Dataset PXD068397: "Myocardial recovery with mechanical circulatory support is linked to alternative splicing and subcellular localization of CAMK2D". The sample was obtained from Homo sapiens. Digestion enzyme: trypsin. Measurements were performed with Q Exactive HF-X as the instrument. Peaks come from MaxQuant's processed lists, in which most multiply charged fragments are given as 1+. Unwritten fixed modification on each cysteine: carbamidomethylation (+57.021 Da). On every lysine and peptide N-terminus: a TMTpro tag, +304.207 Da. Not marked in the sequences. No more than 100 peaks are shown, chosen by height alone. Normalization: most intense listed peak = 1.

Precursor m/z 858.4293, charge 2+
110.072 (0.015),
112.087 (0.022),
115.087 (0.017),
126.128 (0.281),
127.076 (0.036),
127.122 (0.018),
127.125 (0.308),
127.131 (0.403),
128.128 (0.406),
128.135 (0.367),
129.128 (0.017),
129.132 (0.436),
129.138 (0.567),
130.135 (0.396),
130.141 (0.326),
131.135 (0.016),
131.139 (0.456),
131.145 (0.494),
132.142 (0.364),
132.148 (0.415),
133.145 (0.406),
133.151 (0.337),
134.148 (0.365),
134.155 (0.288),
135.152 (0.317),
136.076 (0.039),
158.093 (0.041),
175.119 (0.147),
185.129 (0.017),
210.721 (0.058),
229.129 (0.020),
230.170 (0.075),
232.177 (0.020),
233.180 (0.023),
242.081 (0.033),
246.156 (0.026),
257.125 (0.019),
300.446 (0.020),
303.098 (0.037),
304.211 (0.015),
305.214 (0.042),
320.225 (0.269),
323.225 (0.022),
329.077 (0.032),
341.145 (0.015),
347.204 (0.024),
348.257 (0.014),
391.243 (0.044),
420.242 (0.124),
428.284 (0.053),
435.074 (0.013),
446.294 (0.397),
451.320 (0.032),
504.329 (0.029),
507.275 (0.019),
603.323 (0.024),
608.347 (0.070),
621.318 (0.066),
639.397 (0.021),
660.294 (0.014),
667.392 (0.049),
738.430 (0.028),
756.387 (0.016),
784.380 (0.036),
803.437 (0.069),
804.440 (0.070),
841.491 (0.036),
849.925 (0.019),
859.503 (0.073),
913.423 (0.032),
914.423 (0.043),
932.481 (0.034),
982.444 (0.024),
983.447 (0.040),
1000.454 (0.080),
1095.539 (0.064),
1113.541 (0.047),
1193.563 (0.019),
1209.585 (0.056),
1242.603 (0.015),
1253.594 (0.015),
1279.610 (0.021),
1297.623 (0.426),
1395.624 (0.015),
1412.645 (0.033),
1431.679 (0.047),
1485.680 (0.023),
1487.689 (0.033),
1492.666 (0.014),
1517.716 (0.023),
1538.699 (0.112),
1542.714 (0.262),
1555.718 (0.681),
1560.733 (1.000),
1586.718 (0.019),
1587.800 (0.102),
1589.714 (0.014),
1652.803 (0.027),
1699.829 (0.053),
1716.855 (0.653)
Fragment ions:
| m/z | ion |
|---|---|
| 175.119 | y1 +R |
| 246.156 | y2 +A |
| 347.204 | y3 +T |
| 603.323 | y5 +QQ |
| 803.437 | y7 +SI |
| 932.481 | y8 +E |
| 1095.539 | y9 +Y |
| 1209.585 | y10 +N |
| 420.242 | b1 +N[Deamidated] |
| 507.275 | b2 +S |
| 621.318 | b3 +N |
| 784.380 | b4 +Y |
| 913.423 | b5 +E |
| 1000.454 | b6 +S |
| 1113.541 | b7 +I |
| 158.093 | y1-NH3 |
| 229.129 | y2-NH3 |
| 982.444 | b6-H2O |
| 756.387 | a4 |
| 112.087 | imm. R-NH3 |
| 136.076 | imm. Y |
| 305.214 | intact tag |
| 126.128 | reporter |
| 127.122 | reporter |
| 127.125 | reporter |
| 127.131 | reporter |
| 128.128 | reporter |
| 128.135 | reporter |
| 129.128 | reporter |
| 129.132 | reporter |
| 129.138 | reporter |
| 130.135 | reporter |
| 130.141 | reporter |
| 131.135 | reporter |
| 131.139 | reporter |
| 131.145 | reporter |
| 132.142 | reporter |
| 132.148 | reporter |
| 133.145 | reporter |
| 133.151 | reporter |
| 134.148 | reporter |
| 134.155 | reporter |
| 135.152 | reporter |
| 804.440 | y7 isotope |
Likeliest peptide: N[Deamidated]SNYESIQQTAR
Chance of being right: 0.99
Alternatives: -
Modified residues: deamidation on N1; Calculated monoisotopic mass: 1714.8447 Da; Precursor error: -0.4 ppm; Share of listed intensity explained: 60%; Bonds covered: 10 of 11; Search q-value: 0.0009; Taxon: Homo sapiens; Measured neutral mass: 1714.844 Da